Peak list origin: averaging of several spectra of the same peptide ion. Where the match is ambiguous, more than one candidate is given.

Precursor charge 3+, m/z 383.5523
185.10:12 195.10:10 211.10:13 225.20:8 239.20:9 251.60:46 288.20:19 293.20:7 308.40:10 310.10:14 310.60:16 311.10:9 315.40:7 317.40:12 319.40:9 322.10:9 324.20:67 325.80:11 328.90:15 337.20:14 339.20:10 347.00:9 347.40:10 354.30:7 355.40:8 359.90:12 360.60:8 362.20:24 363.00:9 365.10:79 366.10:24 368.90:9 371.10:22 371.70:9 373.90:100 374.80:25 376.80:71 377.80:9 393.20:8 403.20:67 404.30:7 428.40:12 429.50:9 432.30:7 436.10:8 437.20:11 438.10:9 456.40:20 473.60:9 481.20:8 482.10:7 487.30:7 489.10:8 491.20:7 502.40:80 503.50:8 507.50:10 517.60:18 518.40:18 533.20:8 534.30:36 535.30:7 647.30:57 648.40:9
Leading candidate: YEQLLQARK (highly likely, 95%)
Molecular formula: C51H85N15O15; Taxon: Schizosaccharomyces pombe; Order taken from the database: Y1-E2, Q6-K9
Peak identities: 502.40 (y4) | 251.60 (y4++) | 308.40 (y5++ +L) | 365.10 (y6++ +L) | 293.20 (b2 +YE) | 534.30 (b4 +QL) | 647.30 (b5 +L) | 324.20 (b5++) | 403.20 (b3-H2O) | 315.40 (b5-H2O++) | 393.20 (a3) | 404.30 (b3-H2O isotope) | 503.50 (y4 isotope) | 535.30 (b4 isotope) | 648.40 (b5 isotope)

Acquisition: The biological material was derived from Schizosaccharomyces pombe. Precursor fragmentation: CID. Fragment m/z values are accurate only to about 0.5.